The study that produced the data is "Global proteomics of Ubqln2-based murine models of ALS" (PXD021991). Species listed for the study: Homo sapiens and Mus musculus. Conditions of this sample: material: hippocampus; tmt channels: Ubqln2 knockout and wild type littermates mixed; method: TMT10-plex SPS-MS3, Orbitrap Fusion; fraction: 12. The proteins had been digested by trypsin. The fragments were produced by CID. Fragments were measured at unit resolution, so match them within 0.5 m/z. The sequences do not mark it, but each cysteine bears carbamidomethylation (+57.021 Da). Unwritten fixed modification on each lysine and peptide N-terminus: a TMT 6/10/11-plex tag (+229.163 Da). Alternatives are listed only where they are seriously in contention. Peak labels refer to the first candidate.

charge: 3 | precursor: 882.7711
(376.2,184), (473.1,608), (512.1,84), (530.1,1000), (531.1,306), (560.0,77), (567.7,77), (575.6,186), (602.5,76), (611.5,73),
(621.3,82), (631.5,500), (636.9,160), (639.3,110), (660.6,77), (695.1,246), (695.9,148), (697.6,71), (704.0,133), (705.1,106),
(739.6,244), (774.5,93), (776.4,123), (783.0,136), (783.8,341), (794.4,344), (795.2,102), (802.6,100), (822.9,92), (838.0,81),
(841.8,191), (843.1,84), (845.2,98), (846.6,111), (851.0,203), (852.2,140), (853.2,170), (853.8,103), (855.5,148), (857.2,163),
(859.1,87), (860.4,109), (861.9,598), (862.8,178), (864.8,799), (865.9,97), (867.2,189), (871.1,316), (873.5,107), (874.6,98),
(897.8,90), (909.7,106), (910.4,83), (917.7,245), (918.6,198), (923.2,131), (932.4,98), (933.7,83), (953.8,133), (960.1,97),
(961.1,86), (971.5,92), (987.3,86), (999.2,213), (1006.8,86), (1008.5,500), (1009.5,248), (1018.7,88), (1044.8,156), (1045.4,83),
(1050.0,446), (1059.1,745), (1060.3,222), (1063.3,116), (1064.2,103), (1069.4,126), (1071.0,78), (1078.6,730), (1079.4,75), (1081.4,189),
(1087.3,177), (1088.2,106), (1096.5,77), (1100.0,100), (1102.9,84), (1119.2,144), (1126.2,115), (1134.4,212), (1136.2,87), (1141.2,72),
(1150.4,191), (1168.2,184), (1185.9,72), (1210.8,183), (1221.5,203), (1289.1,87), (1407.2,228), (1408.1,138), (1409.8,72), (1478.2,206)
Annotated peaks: 376.2 [y1], 473.1 [y2], 512.1 [y3-H2O], 530.1 [y3], 567.7 [b8++], 631.5 [y4], 660.6 [y11-H2O++], 739.6 [b12++], 783.8 [b13++], 794.4 [y5], 795.2 [y5 isotope], 845.2 [b5], 923.2 [y6], 932.4 [b6], 1008.5 [b17++], 1059.1 [b18++], 1078.6 [b19-H2O++], 1081.4 [y8], 1087.3 [b19++], 1134.4 [b8], 1136.2 [b20++], 1221.5 [b9 or y10-H2O]
Proposed sequence: DWENASTTSSVASGTEYTGPK
P(correct): 99%
Other candidates: none in contention
Modified residues: only the fixed ones
Chemical formula: C108[13C]8H178N26[15N]2O42
Calculated mass: 2645.2863 Da
Error: +2.0 ppm
Explained intensity: 37%
Bonds covered: 11 of 20
Stretches of unproven order: D1-A5, S9-A12, G14-T15